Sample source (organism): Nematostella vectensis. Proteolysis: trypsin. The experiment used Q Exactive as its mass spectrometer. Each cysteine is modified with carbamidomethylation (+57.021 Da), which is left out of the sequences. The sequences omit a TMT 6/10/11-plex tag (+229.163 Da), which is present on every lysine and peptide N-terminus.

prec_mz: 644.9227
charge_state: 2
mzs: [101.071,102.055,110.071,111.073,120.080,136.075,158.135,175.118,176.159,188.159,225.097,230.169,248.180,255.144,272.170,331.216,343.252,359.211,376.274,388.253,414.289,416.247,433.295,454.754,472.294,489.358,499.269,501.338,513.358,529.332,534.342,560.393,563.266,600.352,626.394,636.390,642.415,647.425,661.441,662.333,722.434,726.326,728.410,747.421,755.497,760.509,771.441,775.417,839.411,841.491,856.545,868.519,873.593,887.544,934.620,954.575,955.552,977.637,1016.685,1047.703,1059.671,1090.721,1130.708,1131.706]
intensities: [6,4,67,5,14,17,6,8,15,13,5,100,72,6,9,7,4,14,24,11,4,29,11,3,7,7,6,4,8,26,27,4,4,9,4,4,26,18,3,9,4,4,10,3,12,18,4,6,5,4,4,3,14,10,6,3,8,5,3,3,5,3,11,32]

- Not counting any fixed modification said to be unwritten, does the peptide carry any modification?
  No, none to report.

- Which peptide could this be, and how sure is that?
  WLLITGK
Estimated confidence: 0.99
Runners-up: none close

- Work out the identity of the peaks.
  * 376.274 = y1 +K
* 433.295 = y2 +G
* 534.342 = y3 +T
* 647.425 = y4 +I
* 760.509 = y5 +L
* 873.593 = y6 +L
* 416.247 = b1 +W
* 529.332 = b2 +L
* 642.415 = b3 +L
* 755.497 = b4 +I
* 856.545 = b5 +T
* 388.253 = a1
* 501.338 = a2
* 230.169 = cleaved tag

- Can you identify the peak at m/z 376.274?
  m/z 376.274 corresponds to y1, i.e. the last residue (K), charge 1+.

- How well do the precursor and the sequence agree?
  Expected m/z 644.9233; deviation -0.9 ppm.